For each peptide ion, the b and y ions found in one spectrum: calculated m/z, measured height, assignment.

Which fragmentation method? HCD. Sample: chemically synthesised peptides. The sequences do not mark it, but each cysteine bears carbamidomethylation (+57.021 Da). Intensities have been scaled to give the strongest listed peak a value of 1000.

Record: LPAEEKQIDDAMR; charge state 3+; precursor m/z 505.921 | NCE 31
- (175.119, 113) y1
- (211.144, 110) b2
- (282.181, 14) b3
- (306.159, 49) y2
- (360.671, 12) y6++
- (377.197, 280) y3
- (398.714, 78) b7++
- (411.224, 12) b4
- (488.748, 137) y8++
- (492.223, 351) y4
- (512.769, 12) b9++
- (540.266, 37) b5
- (553.269, 152) y9++
- (607.250, 607) y5
- (617.790, 249) y10++
- (653.309, 1000) y11++
- (668.361, 39) b6
- (701.835, 865) y12++
- (720.334, 477) y6
- (796.420, 59) b7
- (848.393, 312) y7
- (976.488, 100) y8
- (1105.531, 56) y9
- (1234.573, 23) y10
- (1305.610, 11) y11

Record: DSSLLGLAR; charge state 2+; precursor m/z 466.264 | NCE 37
- (175.119, 252) y1
- (203.066, 102) b2
- (246.156, 84) y2
- (265.176, 7) y5++
- (290.098, 106) b3
- (359.240, 62) y3
- (403.182, 18) b4
- (416.262, 1000) y4
- (529.346, 942) y5
- (642.430, 251) y6
- (729.462, 290) y7
- (816.494, 9) y8

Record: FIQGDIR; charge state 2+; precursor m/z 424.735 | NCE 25
- (175.119, 45) y1
- (261.160, 150) b2
- (288.203, 372) y2
- (294.659, 36) y5++
- (351.201, 47) y6++
- (389.218, 27) b3
- (403.230, 14) y3
- (460.251, 213) y4
- (561.267, 8) b5
- (588.310, 1000) y5
- (701.394, 77) y6

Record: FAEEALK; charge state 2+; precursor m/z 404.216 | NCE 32
- (147.113, 259) y1
- (219.113, 226) b2
- (260.197, 293) y2
- (331.234, 269) y3
- (348.155, 25) b3
- (460.277, 209) y4
- (477.198, 14) b4
- (589.319, 609) y5
- (660.356, 1000) y6

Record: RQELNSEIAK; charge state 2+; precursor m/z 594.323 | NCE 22
- (147.113, 778) y1
- (218.150, 823) y2
- (331.234, 470) y3
- (414.210, 144) b3
- (429.209, 224) b7++
- (485.751, 374) b8++
- (521.270, 152) b9++
- (857.411, 1000) b7
- (970.495, 862) b8
- (1041.532, 974) b9